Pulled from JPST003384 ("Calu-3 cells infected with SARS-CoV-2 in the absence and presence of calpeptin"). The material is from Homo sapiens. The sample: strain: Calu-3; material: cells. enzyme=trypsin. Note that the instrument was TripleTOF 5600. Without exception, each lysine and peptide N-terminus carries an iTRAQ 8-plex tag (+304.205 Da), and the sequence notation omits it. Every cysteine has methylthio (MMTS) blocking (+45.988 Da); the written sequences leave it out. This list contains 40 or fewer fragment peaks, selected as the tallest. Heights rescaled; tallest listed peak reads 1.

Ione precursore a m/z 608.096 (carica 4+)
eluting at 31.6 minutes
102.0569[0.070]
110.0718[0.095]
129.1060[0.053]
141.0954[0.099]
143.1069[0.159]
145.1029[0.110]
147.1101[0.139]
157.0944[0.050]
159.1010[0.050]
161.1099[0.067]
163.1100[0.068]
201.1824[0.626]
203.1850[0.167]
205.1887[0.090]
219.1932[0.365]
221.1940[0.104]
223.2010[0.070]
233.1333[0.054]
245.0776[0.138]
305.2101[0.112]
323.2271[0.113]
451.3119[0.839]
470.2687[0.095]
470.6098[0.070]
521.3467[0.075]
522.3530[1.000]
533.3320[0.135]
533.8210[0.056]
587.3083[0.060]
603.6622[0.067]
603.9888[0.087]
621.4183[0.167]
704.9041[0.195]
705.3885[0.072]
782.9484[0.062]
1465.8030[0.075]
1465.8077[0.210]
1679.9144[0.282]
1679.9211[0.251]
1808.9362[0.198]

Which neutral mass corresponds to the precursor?
Applying (m/z − 1.00728) × 4 yields 2428.355 Da.

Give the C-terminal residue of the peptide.
Lysine [K].

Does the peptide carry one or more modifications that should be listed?
No, none to report.

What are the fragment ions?
451.3119 = y1, 522.3530 = y2, 621.4183 = y3, 533.3320 = b4²⁺, 704.9041 = b7²⁺, 470.2687 = b7³⁺, 1465.8077 = b8, 782.9484 = b9²⁺, 1679.9144 = b10, 1808.9362 = b11, 603.6622 = b11³⁺, 157.0944 = internal GV, 245.0776 = internal DE, 305.2101 = cleaved tag

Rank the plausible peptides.
RKGDEVDGVDEVAK
P(correct): 0.99
Alternative assignments: none in contention

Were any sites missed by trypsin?
Missed sites: 2, after R1 and K2.

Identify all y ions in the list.
y1, y2 and y3.

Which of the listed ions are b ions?
b4, b7, b8, b9, b10 and b11.